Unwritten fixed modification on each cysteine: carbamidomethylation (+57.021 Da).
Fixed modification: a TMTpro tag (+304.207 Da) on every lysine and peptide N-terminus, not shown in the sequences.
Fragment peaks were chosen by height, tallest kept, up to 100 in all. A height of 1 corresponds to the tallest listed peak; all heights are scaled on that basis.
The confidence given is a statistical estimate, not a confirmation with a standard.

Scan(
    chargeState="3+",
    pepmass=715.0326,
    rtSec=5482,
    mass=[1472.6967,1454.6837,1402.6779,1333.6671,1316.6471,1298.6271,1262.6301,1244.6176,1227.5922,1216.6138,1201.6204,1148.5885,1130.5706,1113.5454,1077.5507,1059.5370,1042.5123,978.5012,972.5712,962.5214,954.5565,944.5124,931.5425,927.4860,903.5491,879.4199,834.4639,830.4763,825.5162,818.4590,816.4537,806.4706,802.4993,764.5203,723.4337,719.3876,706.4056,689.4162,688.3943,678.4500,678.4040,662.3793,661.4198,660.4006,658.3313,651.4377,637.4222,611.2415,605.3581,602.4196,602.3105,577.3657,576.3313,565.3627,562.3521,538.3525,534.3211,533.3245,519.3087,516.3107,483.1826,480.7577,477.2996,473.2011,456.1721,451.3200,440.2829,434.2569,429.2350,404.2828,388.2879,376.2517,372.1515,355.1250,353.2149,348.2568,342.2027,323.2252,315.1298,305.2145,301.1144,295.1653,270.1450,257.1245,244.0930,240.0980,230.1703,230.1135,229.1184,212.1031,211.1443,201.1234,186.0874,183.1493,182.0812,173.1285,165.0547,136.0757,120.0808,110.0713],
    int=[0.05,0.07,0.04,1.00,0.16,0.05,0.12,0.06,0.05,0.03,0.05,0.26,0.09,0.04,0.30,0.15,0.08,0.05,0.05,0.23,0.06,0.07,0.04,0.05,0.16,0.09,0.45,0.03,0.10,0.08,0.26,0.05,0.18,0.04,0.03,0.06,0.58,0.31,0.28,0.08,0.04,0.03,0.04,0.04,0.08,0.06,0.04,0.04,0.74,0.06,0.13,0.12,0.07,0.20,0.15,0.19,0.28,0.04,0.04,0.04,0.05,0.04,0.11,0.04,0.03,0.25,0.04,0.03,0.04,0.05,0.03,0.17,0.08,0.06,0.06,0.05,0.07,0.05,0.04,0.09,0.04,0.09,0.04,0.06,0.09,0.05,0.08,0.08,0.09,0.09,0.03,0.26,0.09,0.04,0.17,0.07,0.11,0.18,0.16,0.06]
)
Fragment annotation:
  182.0812 y1
  295.1653 y2
  376.2517 b1
  477.2996 b2
  534.3211 b3
  605.3581 b4
  706.4056 b5
  834.4639 b6
  962.5214 b7
  1077.5507 b8
  1148.5885 b9
  1262.6301 b10
  1333.6671 b11
  516.3107 b3-H2O
  688.3943 b5-H2O
  816.4537 b6-H2O
  944.5124 b7-H2O
  1059.5370 b8-H2O
  1130.5706 b9-H2O
  1244.6176 b10-H2O
  1316.6471 b11-NH3
  1402.6779 b12-H2O
  348.2568 a1
  577.3657 a4
  806.4706 a6
  173.1285 int(SL-CO)
  186.0874 int(AN)
  201.1234 int(SL)
  212.1031 int(TQ-H2O)
  229.1184 int(LD)
  230.1135 int(TQ)
  244.0930 int(QD)
  257.1245 int(QQ)
  301.1144 int(DAN)
  315.1298 int(QDA)
  342.2027 int(LLD)
  372.1515 int(QQD)
  429.2350 int(SLLD)
  473.2011 int(TQQD)
  136.0757 imm(Y)
  305.2145 whole tag
Best candidate: ATGATQQDANASSLLDIY
Est. probability: 0.99
Competing matches: none
Elemental formula: C85[13C]7H148N22[15N]2O34
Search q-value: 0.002
Protein: Nucleolar and coiled-body phosphoprotein 1 (Nolc1, P41777)
Neutral mass: 2142.076 Da
Order taken from the database: S12-D16

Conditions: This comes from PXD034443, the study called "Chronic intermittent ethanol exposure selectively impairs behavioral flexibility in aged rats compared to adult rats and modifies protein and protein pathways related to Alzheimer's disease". Species: Rattus norvegicus. Recorded for this sample: material: hippocampus; time: young adult (8 weeks old at start); tmt mix: ethanol gavage and water gavage rats; fraction: 17. The proteins had been digested by trypsin. Recorded on Q Exactive HF.